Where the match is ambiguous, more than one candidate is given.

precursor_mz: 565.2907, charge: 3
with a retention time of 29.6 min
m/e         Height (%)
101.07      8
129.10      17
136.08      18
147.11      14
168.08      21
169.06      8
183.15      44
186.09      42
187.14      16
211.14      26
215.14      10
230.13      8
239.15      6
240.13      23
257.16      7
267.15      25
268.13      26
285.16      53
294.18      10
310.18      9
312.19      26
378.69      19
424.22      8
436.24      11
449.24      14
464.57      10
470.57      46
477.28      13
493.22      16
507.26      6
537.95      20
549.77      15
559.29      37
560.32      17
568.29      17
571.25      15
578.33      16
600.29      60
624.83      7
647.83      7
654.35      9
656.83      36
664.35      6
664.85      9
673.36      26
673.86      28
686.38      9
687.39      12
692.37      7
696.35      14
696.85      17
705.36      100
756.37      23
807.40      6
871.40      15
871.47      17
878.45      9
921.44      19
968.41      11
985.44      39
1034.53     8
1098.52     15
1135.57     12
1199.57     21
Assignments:
- 147.11: y1 +K
- 310.18: y2 +Y
- 424.22: y3 +N
- 571.25: y4 +M(ox)
- 756.37: y6 +GK
- 378.69: y6²⁺
- 871.40: y7 +D
- 985.44: y8 +N
- 493.22: y8²⁺
- 1098.52: y9 +L
- 549.77: y9²⁺
- 1199.57: y10 +T
- 600.29: y10²⁺
- 656.83: y11²⁺ +L
- 705.36: y12²⁺ +P
- 470.57: y12³⁺
- 186.09: b2 +QG
- 285.16: b3 +V
- 129.10: y1-H2O
- 507.26: y4-CH4SO
- 692.37: y6-CH4SO
- 807.40: y7-CH4SO
- 921.44: y8-CH4SO
- 968.41: y8-NH3
- 1034.53: y9-CH4SO
- 1135.57: y10-CH4SO
- 568.29: y10-CH4SO²⁺
- 624.83: y11-CH4SO²⁺
- 647.83: y11-H2O²⁺
- 673.36: y12-CH4SO²⁺
- 696.35: y12-H2O²⁺
- 696.85: y12-NH3²⁺
- 168.08: b2-H2O
- 169.06: b2-NH3
- 267.15: b3-H2O
- 268.13: b3-NH3
- 477.28: b5-H2O
- 578.33: b6-H2O
- 101.07: a1
- 257.16: a3
- 559.29: parent-H2O³⁺
- 183.15: int. PL-CO
- 187.14: int. LT-CO
- 211.14: int. PL
- 215.14: int. LT
- 294.18: int. PLT-H2O
- 312.19: int. PLT
- 654.35: int. PLTLND
- 136.08: immonium Y
- 673.86: y12-CH4SO²⁺+i
Candidate: QGVPLTLNDGKM(ox)NYK (0.99)
Mods: oxidation on M12; Molecular formula: C73H120N20O24S; Calculated mass: 1692.8505 Da; Precursor mass error: -0.1 ppm; Share of listed intensity explained: 86%; Bonds covered: 12 of 14; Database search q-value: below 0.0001; Order not shown by the fragments: Q1-G2, G10-K11

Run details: The sample comes from Prevotella intermedia ATCC 25611 = DSM 20706. Experimental condition: strain: ATCC 25611. Digest: trypsin. MS instrument: Orbitrap Fusion Lumos.